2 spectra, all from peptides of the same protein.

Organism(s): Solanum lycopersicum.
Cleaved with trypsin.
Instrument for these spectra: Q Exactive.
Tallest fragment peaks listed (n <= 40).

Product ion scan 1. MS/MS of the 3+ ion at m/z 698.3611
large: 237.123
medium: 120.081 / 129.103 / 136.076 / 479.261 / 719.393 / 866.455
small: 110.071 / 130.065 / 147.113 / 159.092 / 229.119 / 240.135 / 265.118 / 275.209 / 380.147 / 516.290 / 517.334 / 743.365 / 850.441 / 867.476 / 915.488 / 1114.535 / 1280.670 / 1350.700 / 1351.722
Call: TYDLLHAWNIFSDIEKK
Conf.: very strong, 99%
Alternatives: none
Peak labels:
| m/z | ion |
|---|---|
| 110.071 | imm(H) |
| 120.081 | imm(F) |
| 129.103 | y1-18 |
| 136.076 | imm(Y) |
| 147.113 | y1 |
| 159.092 | imm(W) |
| 229.119 | int DL |
| 237.123 | a2 |
| 265.118 | b2 |
| 275.209 | y2 |
| 380.147 | b3 |
| 479.261 | int DLLH |
| 517.334 | y4 |
| 719.393 | y6 |
| 743.365 | b6 |
| 866.455 | y7 |
| 1114.535 | b9 |
| 1350.700 | y11 |

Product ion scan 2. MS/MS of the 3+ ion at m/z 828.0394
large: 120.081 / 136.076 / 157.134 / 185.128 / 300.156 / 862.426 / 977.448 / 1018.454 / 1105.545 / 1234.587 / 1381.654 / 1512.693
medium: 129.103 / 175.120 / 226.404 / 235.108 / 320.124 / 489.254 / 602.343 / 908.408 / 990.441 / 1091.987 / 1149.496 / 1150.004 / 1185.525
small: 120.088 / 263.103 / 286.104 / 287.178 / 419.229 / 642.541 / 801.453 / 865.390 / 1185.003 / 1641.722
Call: LADFGYSSEMFEKDMELWQR
Conf.: very strong, 99%
Alternatives: none
Peak labels:
| m/z | ion |
|---|---|
| 120.081 | imm(F) |
| 136.076 | imm(Y) |
| 157.134 | a2 |
| 175.120 | y1 |
| 185.128 | b2 |
| 235.108 | int DF-28 |
| 263.103 | int DF |
| 300.156 | b3 |
| 320.124 | int DFG |
| 489.254 | y3 |
| 602.343 | y4 |
| 862.426 | y6 |
| 908.408 | y14^2+ |
| 977.448 | y7 |
| 1018.454 | y16^2+ |
| 1091.987 | y17^2+ |
| 1105.545 | y8 |
| 1149.496 | y18^2+ |
| 1185.003 | y19^2+ |
| 1234.587 | y9 |
| 1381.654 | y10 |
| 1512.693 | y11 |
| 1641.722 | y12 |

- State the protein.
  Methyltransferase (LOC104649397, A0A3Q7I7C2).

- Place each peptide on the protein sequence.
  LADFGYSSEMFEKDMELWQR (426-445), TYDLLHAWNIFSDIEKK (524-540).

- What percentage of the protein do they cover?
  In residues: 37 of 618, or 6%.